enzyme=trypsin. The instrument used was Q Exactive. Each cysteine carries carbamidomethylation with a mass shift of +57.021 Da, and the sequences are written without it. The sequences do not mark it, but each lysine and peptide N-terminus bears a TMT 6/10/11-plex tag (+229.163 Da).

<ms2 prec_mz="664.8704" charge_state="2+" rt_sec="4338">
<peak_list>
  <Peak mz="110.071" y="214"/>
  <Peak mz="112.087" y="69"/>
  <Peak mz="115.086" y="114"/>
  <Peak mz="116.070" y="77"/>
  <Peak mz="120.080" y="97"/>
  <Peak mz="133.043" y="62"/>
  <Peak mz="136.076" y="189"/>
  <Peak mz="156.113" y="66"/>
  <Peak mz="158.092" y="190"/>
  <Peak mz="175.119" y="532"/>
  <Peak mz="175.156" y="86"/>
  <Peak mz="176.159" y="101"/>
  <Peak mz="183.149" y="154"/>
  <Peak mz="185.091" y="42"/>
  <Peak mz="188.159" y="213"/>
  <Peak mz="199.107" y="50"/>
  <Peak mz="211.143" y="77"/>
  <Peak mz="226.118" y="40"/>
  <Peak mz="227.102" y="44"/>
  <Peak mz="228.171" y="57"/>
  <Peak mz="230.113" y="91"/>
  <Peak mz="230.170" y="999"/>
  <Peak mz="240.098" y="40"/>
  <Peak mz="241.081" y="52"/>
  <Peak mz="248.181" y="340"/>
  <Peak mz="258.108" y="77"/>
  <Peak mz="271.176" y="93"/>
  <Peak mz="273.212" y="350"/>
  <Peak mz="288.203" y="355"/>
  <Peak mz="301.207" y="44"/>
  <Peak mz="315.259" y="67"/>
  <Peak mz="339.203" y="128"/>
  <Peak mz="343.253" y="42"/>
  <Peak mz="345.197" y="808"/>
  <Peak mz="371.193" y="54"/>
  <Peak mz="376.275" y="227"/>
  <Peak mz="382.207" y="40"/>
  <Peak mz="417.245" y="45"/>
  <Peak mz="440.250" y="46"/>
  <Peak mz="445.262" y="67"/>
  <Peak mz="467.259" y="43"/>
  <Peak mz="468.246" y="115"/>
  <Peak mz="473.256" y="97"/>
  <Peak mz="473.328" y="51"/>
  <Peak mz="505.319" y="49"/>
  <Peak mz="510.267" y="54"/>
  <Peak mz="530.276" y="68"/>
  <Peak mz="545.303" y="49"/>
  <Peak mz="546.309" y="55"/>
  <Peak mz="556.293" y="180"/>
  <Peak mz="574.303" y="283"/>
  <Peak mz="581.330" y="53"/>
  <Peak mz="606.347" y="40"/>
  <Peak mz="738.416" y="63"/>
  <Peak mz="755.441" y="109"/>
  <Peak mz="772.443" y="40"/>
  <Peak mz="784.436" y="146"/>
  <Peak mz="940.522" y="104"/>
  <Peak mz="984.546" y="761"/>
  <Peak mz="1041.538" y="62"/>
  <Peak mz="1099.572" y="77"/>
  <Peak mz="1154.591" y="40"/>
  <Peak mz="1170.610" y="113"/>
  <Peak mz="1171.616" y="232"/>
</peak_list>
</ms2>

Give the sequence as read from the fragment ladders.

Charge 2+ and m/z 664.8704 put the neutral mass of the precursor at 1327.726 Da.

y series, C-terminal end first, starting from the mass of water plus a proton (19.018):
y1 175.119: +156.101 = R
y2 288.203: +113.084 = L/I
y3 417.245: +129.042 = E
y4 545.303: +128.058 = Q
y6 755.441: +210.138 = maybe L/I + P; order not shown
y(n) 984.546: +229.105 = maybe Q + T; order not shown
Intact peptide (MH+) less the final y ion: 344.19 = maybe D, after taking off the terminal +229.16

b series | from N-terminus | start H+ (1.007):
b1 345.197: +344.190 = maybe D, after taking off the terminal +229.16
b(n) 473.256: +128.059 = maybe Q, or A + G; order not shown
b(n) 574.303: +101.047 = T
b(n) 784.436: +210.133 = maybe L/I + P; order not shown
b(n) 1041.538: +257.102 = maybe A + W, or C(+57.02) + P, or E + Q; order not shown
How far from the last b ion to MH+ minus water? 269.18 = maybe L/I + R; order not shown

These singly charged ions give only part of the sequence: [344.190][128.059]T[210.133]QELR. Any L could be I.

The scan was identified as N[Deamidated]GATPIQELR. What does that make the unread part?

- [TMT6plex]-N[Deamidated]: calculated 344.190, observed 344.190
- GA: calculated 128.059, observed 128.059
- PI: calculated 210.137, observed 210.133
Whole peptide: calculated 1327.730 Da, measured 1327.726.

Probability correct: 99%
Fragment annotation: 230.170 [cleaved tag], 345.197 [b1+], 984.546 [y9+], 175.119 [y1+], 288.203 [y2+], 574.303 [b4+], 158.092 [y1-NH3+], 556.293 [b4-H2O+], 183.149 [PI-CO internal], 784.436 [b6+], 339.203 [PIQ internal], 468.246 [PIQE internal], 755.441 [y6+], 473.256 [b3+], 271.176 [y2-NH3+], 230.113 [GAT internal], 211.143 [PI internal], 258.108 [QE internal], 112.087 [Imm-R-NH3], 445.262 [a3+], 738.416 [y6-NH3+], 1041.538 [b8+], 546.309 [a4+], 371.193 [IQE internal], 581.330 [PIQEL internal], 199.107 [TP internal], 545.303 [y4+], 440.250 [TPIQ internal], 417.245 [y3+], 240.098 [QE-H2O internal]